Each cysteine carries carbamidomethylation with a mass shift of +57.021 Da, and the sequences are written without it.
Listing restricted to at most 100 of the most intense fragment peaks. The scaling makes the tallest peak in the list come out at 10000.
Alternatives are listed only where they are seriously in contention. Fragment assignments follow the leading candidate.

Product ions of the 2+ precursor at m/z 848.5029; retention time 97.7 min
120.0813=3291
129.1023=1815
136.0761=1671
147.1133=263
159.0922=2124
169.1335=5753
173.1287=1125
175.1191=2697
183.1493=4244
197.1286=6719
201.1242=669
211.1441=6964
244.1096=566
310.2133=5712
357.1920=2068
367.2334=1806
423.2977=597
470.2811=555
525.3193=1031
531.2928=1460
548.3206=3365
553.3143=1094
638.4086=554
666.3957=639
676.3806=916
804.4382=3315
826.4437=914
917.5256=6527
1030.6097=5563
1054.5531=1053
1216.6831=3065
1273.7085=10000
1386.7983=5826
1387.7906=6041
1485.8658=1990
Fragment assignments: 136.0761 is imm Y, 159.0922 is imm W, 169.1335 is int(PV-CO), 175.1191 is y1, 183.1493 is a2, 197.1286 is int(PV), 211.1441 is b2, 244.1096 is int(GW), 310.2133 is b3, 357.1920 is int(LGW), 367.2334 is int(PVLG), 423.2977 is b4, 470.2811 is int(LGWI), 531.2928 is y4-NH3, 548.3206 is y4, 553.3143 is int(PVLGW), 638.4086 is a6, 666.3957 is b6, 676.3806 is y5, 804.4382 is y6, 917.5256 is y7, 1030.6097 is y8, 1216.6831 is y9, 1273.7085 is y10, 1386.7983 is y11, 1387.7906 is y11 iso1, 1485.8658 is y12
Best candidate: IPVLGWIIQQPYIR [99%]
Mods: none | Precursor mass error: +2.4 ppm | Share of listed intensity explained: 90% | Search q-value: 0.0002 | Precursor neutral mass: 1694.991 Da | Residues the ladder does not order: I1-P2, P11-I13

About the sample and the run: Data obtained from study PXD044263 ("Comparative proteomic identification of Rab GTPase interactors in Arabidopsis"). This sample is of Arabidopsis thaliana origin. Experimental condition: strain: Col-0; material: roots; treatment: naphthyl acetic acid; dose: 5 µM; time: 3 days after treatment (17 days growth); medium: 0.3x Murashige and Skoog, 1% sucrose, liquid; extract: anti-GFP co-immunoprecipitation of crosslinked microsomes. The proteins underwent trypsin digestion. Instrument = Q Exactive.